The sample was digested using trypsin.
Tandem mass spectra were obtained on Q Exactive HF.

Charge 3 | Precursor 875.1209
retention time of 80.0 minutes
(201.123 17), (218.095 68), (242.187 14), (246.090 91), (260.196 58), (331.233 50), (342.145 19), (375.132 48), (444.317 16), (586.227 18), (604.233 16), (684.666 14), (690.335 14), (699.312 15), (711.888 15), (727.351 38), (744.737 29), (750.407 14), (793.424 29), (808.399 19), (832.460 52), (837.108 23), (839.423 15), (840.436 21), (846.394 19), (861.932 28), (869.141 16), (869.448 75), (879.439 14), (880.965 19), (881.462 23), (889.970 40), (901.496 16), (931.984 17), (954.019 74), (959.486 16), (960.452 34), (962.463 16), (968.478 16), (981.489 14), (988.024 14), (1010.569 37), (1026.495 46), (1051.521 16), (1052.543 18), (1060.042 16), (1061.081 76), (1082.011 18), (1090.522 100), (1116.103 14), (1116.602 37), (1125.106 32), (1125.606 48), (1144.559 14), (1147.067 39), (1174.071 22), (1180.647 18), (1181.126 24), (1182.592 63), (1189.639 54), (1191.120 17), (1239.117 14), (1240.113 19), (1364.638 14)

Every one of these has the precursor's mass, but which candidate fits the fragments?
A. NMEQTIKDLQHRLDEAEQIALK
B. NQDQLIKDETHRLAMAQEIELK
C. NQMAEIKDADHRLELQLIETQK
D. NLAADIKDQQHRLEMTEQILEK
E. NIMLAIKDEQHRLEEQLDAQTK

A: NMEQTIKDLQHRLDEAEQIALK. Matches among the b and y ions: 22 for A, 4 for B, 4 for C, 1 for D and 1 for E.

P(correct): 0.99
Fragment assignments: a2 (218.095), y2-18 (242.187), b2 (246.090), y2 (260.196), y3 (331.233), b3 (375.132), y4 (444.317), b5-18 (586.227), b5 (604.233), b6-18 (699.312), y12^2+ (711.888), y19^3+ (750.407), y20^3+ (793.424), y14^2+ (832.460), y21^3+ (837.108), b14^2+ (861.932), precursor-17^3+ (869.448), y15-18^2+ (880.965), y15-17^2+ (881.462), y15^2+ (889.970), y8 (901.496), y16^2+ (954.019), b8 (960.452), y17^2+ (1010.569), b17^2+ (1026.495), y18^2+ (1061.081), b18-17^2+ (1082.011), b18^2+ (1090.522), y19-18^2+ (1116.103), y19-17^2+ (1116.602), y19^2+ (1125.106), y19^2+ isotope (1125.606), b19^2+ (1147.067), b20-17^2+ (1174.071), y20-17^2+ (1181.126), b20^2+ (1182.592), y20^2+ (1189.639), b21^2+ (1239.117)